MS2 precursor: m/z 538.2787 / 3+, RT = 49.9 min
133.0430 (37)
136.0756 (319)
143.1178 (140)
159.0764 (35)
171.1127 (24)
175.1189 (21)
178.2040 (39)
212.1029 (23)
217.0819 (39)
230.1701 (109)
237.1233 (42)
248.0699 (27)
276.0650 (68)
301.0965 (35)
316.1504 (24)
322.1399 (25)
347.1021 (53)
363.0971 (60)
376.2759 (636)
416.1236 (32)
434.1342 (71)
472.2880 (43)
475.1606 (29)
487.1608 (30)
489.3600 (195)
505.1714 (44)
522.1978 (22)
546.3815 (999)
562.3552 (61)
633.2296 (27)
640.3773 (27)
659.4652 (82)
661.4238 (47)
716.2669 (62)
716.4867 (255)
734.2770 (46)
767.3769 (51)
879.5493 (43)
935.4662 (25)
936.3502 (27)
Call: ASC(+57.02)DAQTYGIGLK(+229.16)
Confidence: 99%
Formula: C66[13C]4H114N17[15N]O23S
Monoisotopic mass: 1611.8129 Da
Bonds covered: 10 of 12
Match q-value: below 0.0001
Protein: Electron transfer flavoprotein-ubiquinone oxidoreductase, mitochondrial (Etfdh, Q921G7)
Location: 263-275
Measured neutral mass: 1611.814 Da
Annotated peaks:
imm C(cam) 133.04
imm Y 136.08
int GI-CO 143.12
b2 159.08
int GI 171.11
cleaved tag 230.17
int SC(+57.02) 248.07
int C(+57.02)D 276.07
b3-H2O 301.10
int TYG 322.14
int C(+57.02)DA 347.10
int SC(+57.02)D 363.10
y1 376.28
b4-H2O 416.12
b4 434.13
int C(+57.02)DAQ 475.16
b5-H2O 487.16
y2 489.36
b5 505.17
y3 546.38
b6 633.23
y4 659.47
b7-H2O 716.27
y5 716.49
b7 734.28
y6 879.55
b9-H2O 936.35

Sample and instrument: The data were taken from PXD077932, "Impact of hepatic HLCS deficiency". The specimen is from Mus musculus. Peptides were generated by digestion with trypsin. Data were collected with HCD fragmentation on Orbitrap Fusion Lumos.